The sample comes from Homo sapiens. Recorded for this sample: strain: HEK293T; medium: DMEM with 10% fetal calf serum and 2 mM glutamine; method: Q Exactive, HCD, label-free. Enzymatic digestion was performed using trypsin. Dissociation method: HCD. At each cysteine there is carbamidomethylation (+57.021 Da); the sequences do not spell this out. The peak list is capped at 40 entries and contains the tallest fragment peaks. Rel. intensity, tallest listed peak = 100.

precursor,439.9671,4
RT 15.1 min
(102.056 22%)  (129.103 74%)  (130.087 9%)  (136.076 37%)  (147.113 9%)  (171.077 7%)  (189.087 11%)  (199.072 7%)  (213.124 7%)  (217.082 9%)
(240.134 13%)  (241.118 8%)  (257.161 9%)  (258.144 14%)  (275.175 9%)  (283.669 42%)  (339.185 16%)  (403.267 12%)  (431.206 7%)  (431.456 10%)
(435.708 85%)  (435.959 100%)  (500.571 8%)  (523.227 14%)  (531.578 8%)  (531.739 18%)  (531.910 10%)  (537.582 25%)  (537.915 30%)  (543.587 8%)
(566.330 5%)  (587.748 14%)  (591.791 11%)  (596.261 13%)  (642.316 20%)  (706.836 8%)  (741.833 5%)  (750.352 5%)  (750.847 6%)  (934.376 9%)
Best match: KESETSREDEYKQK - 0.99
Modified residues: none; Mass error: +6.7 ppm; Matched intensity: 93%; Protein: Protein phosphatase 1 regulatory subunit 12A (PPP1R12A, O14974); Position in protein: 744-757; Measured neutral mass: 1755.839 Da; Stretches of unproven order: S6-D9
Identified fragments: 147.113 -> y1, 275.175 -> y2, 403.267 -> y3, 566.330 -> y4, 283.669 -> y4++, 591.791 -> y9++, 642.316 -> y10++, 706.836 -> y11++, 750.352 -> y12++, 500.571 -> y12+++, 543.587 -> y13+++, 258.144 -> b2, 531.739 -> b9++, 596.261 -> b10++, 741.833 -> b12++, 537.582 -> b13+++, 129.103 -> y1-H2O, 130.087 -> y1-NH3, 257.161 -> y2-H2O, 339.185 -> y5-H2O++, 240.134 -> b2-H2O, 241.118 -> b2-NH3, 523.227 -> b9-NH3++, 587.748 -> b10-NH3++, 435.708 -> p-NH3++++, 171.077 -> int. TS-H2O, 189.087 -> int. TS, 199.072 -> int. ES-H2O, 217.082 -> int. ES, 102.056 -> imm E, 136.076 -> imm Y, 435.959 -> p-NH3++++ iso1, 537.915 -> b13+++ iso1, 750.847 -> y12++ iso1